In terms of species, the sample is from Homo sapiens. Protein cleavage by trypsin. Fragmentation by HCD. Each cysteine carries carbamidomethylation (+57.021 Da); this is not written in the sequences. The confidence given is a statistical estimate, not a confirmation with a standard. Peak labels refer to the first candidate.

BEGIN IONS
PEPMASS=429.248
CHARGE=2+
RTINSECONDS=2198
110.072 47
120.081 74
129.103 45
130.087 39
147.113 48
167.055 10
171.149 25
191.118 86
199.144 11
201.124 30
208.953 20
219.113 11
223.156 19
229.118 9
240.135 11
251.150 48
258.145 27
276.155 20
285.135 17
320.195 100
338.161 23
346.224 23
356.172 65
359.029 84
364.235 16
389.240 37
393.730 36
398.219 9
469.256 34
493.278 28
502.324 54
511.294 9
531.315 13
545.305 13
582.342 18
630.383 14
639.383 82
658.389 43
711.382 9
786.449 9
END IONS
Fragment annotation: 147.11 y1 | 276.16 y2 | 389.24 y3 | 502.32 y4 | 639.38 y5 | 320.20 y5^2 | 786.45 y6 | 393.73 y6^2 | 219.11 b2 | 356.17 b3 | 469.26 b4 | 582.34 b5 | 711.38 b6 | 129.10 y1-H2O | 130.09 y1-NH3 | 258.15 y2-H2O | 338.16 b3-H2O | 191.12 a2 | 223.16 internal HL-CO | 251.15 internal HL | 285.14 internal FH | 364.24 internal HLL | 398.22 internal FHL | 493.28 internal HLLQ[+0.9840] | 110.07 immonium H | 120.08 immonium F
What it could be:
  AFHLLQ[+0.9840]K | near certain, 99%
Modifications: deamidation on Q6
Formula: C41H64N10O10
Bond coverage: 6 of 6
Protein: Cyclin-dependent kinase 8 (CDK8, P49336)
Observed mass: 856.481 Da
Residues the ladder does not order: none